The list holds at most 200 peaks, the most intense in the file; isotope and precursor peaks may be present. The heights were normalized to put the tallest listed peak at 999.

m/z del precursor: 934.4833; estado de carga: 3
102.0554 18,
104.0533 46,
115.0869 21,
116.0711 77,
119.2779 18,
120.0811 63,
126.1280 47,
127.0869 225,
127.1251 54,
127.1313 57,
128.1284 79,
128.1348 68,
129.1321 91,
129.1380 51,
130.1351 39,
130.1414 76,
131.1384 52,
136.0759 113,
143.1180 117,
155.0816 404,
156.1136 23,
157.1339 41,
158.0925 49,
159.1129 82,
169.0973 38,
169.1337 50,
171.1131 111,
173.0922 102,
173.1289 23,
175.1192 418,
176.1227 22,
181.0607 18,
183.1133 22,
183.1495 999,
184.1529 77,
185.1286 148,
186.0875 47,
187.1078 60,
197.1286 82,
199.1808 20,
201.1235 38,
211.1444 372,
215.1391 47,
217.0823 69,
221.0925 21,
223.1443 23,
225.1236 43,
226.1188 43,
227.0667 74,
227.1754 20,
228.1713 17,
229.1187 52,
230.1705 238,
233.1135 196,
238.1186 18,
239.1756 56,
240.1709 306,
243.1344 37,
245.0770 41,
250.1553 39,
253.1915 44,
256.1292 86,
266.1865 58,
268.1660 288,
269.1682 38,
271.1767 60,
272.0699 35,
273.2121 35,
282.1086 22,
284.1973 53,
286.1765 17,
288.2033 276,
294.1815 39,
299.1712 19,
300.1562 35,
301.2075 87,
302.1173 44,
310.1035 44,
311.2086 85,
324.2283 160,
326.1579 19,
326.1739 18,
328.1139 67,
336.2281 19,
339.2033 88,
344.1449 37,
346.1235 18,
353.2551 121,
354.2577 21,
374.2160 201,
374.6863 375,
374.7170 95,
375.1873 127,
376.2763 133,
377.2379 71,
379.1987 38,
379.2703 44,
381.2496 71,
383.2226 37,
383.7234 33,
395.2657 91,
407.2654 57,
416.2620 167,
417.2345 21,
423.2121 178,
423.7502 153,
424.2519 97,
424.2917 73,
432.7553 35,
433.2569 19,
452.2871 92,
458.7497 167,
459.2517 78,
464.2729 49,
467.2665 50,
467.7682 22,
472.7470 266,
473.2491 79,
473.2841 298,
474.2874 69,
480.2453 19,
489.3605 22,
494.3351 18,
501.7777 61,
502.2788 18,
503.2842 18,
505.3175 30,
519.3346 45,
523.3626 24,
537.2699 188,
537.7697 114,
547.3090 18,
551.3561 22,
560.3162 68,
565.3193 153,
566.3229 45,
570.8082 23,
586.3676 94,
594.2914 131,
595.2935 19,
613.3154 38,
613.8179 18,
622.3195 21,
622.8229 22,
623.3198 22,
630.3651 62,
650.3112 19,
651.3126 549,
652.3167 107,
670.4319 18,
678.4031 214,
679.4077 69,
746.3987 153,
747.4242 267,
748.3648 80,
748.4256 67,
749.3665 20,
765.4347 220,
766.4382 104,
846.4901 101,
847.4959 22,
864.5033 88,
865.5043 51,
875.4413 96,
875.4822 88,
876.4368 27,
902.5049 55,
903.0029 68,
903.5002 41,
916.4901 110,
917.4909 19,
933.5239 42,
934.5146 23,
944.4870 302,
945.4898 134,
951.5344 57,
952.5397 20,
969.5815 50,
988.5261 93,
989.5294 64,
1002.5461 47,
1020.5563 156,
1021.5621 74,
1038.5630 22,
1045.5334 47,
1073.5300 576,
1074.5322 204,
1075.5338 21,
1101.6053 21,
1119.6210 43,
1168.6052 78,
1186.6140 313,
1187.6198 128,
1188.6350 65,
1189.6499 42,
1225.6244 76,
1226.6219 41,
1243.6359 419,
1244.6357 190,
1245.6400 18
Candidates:
1. [+229.1629]-AYTISVSSVEDTMSLLEC[+57.0215]LGQIR	0.99
Modifications: a TMT 6/10/11-plex tag on the N-terminus and carbamidomethylation on C18
Precursor mass error: +3.2 ppm
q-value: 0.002
Neutral mass: 2800.428 Da
Order not shown by the fragments: V9-S14
Peaks accounted for:
102.06  imm(E)
104.05  imm(M)
126.13  reporter
127.13  reporter
127.13  reporter
128.13  reporter
128.13  reporter
129.13  reporter
129.14  reporter
130.14  reporter
130.14  reporter
131.14  reporter
136.08  imm(Y)
158.09  y1-NH3
175.12  y1
176.12  y1 isotope
230.17  whole tag
271.18  y2-NH3
273.21  a1
288.20  y2
299.17  int. LGQ
301.21  b1
328.11  int. EDT-H2O
344.14  int. VED
346.12  int. EDT
416.26  y3
464.27  b2
473.28  y4
474.29  y4 isotope
547.31  b3-H2O
565.32  b3
566.32  b3 isotope
586.37  y5
678.40  b4
679.41  b4 isotope
746.40  y6
747.42  b5-H2O
748.43  b5-H2O isotope
765.43  b5
766.44  b5 isotope
846.49  b6-H2O
847.50  b6-H2O isotope
864.50  b6
865.50  b6 isotope
875.44  y7
876.44  y7 isotope
951.53  b7
952.54  b7 isotope
988.53  y8
989.53  y8 isotope
1020.56  b8-H2O
1021.56  b8-H2O isotope
1038.56  b8
1101.61  y9
1119.62  b9-H2O

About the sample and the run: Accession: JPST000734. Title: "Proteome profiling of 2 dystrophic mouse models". Species sampled: Mus musculus. Recorded for this sample: strain: C57BL/6 background; material: tibialis anterior muscle; health: mixed: healthy and Duchenne muscular dystrophy models; multiplexed genotypes: wild type, mdx, mdx52 (3 mice each); fraction: IEF fraction 26. The digesting enzyme was trypsin. The mass spectrometer used was Q Exactive, with HCD as the fragmentation method.